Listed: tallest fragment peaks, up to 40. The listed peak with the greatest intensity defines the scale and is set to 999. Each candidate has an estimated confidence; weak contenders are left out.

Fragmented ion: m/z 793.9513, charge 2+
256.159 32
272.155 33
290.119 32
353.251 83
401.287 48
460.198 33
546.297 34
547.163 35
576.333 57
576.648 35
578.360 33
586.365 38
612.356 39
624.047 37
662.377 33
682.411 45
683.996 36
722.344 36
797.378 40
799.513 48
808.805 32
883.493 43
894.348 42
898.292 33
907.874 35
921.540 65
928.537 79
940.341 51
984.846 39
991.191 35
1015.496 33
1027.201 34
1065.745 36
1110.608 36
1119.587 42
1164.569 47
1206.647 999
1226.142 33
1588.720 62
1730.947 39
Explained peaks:
- 883.493: y7
- 1206.647: y10
- 546.297: y9-H2O 2+
Top candidate: GPILPPESFVVLYR
ID confidence: low
Other candidates: none found

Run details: Species of origin: Mus musculus. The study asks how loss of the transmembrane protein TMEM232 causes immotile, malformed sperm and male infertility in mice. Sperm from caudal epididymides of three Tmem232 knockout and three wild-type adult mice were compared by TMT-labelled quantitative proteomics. Conditions of this sample: material: sperm from caudal epididymis; time: 8 weeks old; multiplexed genotypes: Tmem232 knockout and wild type. Enzymatic digestion was performed using trypsin. MS instrument: timsTOF Pro. Where isotope peaks gave a fragment's charge, it was converted to its singly charged m/z.